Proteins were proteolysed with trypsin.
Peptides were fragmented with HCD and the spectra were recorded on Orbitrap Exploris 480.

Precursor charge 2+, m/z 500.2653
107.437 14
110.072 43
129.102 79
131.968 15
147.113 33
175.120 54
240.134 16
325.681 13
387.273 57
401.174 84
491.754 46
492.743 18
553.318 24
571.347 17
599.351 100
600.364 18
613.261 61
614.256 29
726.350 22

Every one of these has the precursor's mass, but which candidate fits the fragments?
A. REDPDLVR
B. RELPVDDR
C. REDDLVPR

A, sequence REDPDLVR. Matched b and y fragment ions: 6 for A, 1 for B and 3 for C.

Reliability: 95%
Labelled peaks: y_1 (175.120) | y_3 (387.273) | y_5 (599.351) | b_3 (401.174) | b_5 (613.261) | b_6 (726.350) | p-NH3²⁺ (491.754)